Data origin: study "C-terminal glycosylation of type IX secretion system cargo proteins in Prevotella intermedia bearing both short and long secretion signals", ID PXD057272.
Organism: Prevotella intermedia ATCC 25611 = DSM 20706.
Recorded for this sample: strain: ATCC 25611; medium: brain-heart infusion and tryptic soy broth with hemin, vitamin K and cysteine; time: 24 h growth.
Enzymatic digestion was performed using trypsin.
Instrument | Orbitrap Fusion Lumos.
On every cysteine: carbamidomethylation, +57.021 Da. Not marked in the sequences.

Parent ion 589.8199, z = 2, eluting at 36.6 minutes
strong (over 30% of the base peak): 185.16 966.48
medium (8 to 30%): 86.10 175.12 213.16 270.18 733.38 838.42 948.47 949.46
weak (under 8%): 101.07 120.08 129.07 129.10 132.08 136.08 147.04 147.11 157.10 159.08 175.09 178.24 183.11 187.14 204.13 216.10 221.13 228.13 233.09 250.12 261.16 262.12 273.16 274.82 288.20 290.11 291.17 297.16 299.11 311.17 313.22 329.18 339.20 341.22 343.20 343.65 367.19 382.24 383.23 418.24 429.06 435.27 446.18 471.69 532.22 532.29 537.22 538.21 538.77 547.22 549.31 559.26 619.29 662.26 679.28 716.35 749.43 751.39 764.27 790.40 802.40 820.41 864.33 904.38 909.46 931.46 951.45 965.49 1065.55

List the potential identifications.
1. LVGASW[+15.9949]NFIR, 90%

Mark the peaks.
  966.48 y8
  185.16 a2
  86.10 L/I immonium
  213.16 b2
  838.42 y6
  270.18 b3
  175.12 y1
  949.46 y8-H2O isotope
  948.47 y8-H2O
  1065.55 y9
  549.31 y4
  751.39 y5
  909.46 y7
  435.27 y3
  820.41 y6-H2O
  129.10 internal-VG-CO
  157.10 internal-VG
  313.22 a4
  288.20 y2
  228.13 internal-VGA
  120.08 F immonium
  216.10 internal-GAS
  532.29 y4-NH3
  262.12 internal-NF
  101.07 internal-GA-CO
  129.07 internal-GA
  290.11 internal-SW[+15.9949]
  341.22 b4
  418.24 y3-NH3
  261.16 internal-FI
  159.08 internal-AS

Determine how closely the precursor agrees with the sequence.
The m/z should be 589.8195 in theory, so the error is +0.7 ppm.

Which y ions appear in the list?
y1, y2, y3, y4, y5, y6, y7, y8 and y9.